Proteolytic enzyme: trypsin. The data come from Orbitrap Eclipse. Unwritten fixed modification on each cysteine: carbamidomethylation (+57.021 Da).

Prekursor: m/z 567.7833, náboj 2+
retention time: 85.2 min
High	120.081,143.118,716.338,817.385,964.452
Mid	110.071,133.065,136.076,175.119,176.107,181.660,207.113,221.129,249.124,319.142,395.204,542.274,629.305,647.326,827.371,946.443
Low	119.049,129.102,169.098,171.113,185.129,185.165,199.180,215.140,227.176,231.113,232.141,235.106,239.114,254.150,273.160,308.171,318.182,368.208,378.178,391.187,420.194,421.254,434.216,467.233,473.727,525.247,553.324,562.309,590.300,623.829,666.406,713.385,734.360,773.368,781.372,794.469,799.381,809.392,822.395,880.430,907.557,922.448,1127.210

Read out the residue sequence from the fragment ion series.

The precursor has m/z 567.7833 and charge 2+, which gives a neutral mass of 1133.552 Da.

The y-ion series, read from the C-terminus, with a start of 19.018 (water plus a proton):
y1 175.119: +156.101 = R
y3 395.204: +220.085 = a gap (could be G + Y, in either order)
y4 542.274: +147.070 = F
y5 629.305: +87.031 = S
y6 716.338: +87.033 = S
y7 817.385: +101.047 = T
y8 964.452: +147.067 = F
What is left from the last y ion to MH+: 170.11 = a gap (could be A + V, or G + L/I, in either order)

With a proton (1.007) as the starting point, the b ladder from the N-terminus reads:
b2 171.113: +170.106 = a gap (could be A + V, or G + L/I, in either order)
b3 318.182: +147.069 = F

Combined: [170.106]FTSSF[220.085]R. These steps give only the mass of each gap.

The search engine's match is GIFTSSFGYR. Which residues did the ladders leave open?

GI weighs 170.106, for the gap of 170.106.
GY weighs 220.085, for the gap of 220.085.
Total: 1133.551 Da calculated, 1133.552 Da from the precursor.

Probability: 99%
Assignments: 120.081 -> imm F; 136.076 -> imm Y; 143.118 -> a2; 171.113 -> b2; 175.119 -> y1; 207.113 -> int SF-CO; 221.129 -> int FT-CO; 231.113 -> int FT-H2O; 235.106 -> int SF; 249.124 -> int FT; 318.182 -> b3; 378.178 -> y3-NH3; 395.204 -> y3; 473.727 -> y8-H2O++; 525.247 -> y4-NH3; 542.274 -> y4; 629.305 -> y5; 716.338 -> y6; 799.381 -> y7-H2O; 817.385 -> y7; 946.443 -> y8-H2O; 964.452 -> y8